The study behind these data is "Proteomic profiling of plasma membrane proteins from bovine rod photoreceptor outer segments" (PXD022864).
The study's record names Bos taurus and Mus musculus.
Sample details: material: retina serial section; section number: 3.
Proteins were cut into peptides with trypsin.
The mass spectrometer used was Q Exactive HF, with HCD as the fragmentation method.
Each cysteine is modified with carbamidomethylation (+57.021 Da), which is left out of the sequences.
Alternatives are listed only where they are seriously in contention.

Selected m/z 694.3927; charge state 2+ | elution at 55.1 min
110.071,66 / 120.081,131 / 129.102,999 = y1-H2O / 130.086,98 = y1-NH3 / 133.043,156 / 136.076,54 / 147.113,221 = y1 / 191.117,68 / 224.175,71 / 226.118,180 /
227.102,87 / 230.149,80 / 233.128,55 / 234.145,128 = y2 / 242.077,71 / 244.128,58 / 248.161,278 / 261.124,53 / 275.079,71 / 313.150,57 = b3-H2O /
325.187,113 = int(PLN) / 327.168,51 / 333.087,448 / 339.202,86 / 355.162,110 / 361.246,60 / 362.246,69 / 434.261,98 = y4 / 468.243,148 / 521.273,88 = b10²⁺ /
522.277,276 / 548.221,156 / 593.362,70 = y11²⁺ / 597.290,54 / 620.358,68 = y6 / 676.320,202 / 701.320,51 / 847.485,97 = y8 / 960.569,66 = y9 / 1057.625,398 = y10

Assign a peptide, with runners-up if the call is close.
SDKPLNLSVSLSK, probability 99%

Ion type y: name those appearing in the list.
y1, y2, y4, y6, y8, y9, y10 and y11.

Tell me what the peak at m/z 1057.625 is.
m/z 1057.625 is labelled y10, which refers to the last 10 residues (PLNLSVSLSK), charge 1+.

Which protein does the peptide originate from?
S-arrestin (Sag, P20443, Mus musculus), residues 200 to 212.